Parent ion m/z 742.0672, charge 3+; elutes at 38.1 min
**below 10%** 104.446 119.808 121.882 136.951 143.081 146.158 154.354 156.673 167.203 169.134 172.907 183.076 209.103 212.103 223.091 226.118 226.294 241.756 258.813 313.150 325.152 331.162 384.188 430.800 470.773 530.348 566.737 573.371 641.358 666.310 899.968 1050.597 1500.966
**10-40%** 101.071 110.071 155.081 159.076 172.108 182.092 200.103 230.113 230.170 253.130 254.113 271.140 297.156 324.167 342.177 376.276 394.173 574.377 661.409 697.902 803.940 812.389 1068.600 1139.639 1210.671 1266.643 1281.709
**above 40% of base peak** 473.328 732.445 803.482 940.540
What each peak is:
mz,ion
473.328,y2
803.482,y6
732.445,y5
940.540,y7
661.409,y4
200.103,b2
254.113,b3-NH3
172.108,a2
1139.639,y9
230.113,internal TQ
574.377,y3
1068.600,y8
271.140,b3
101.071,a1
230.170,cleaved tag
1281.709,y11
324.167,b4-H2O
376.276,y1
697.902,y12 2+
803.940,y14-NH3 2+
1210.671,y10
182.092,b2-H2O
110.071,imm H
253.130,b3-H2O
1266.643,b14-H2O
342.177,b4
159.076,internal AS
812.389,b9-H2O
212.103,internal TQ-H2O
325.152,b4-NH3
470.773,y7 2+
331.162,internal TQT
183.076,b2-NH3
641.358,y11 2+
313.150,internal TQT-H2O
1050.597,y8-H2O
143.081,internal AA
209.103,internal HA
Leading candidate: QAAASATQTIAAAQHAASTPK[TMT6plex], probability 0.99
PTMs: a TMT 6/10/11-plex tag on K21
Formula: C91[13C]4H159N28[15N]O32
Precursor error: -0.6 ppm
Explained intensity: 79%
Bond coverage: 15 of 20
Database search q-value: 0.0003
Species: Felis catus
Precursor neutral mass: 2223.180 Da

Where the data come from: Sample from Felis catus. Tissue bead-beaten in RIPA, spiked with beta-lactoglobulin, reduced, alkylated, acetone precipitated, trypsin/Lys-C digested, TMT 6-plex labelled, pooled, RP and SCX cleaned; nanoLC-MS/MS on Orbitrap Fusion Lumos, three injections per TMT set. Recorded for this sample: material: kidney medulla. Peptides were generated by digestion with trypsin. Tandem mass spectra were obtained on Orbitrap Fusion Lumos.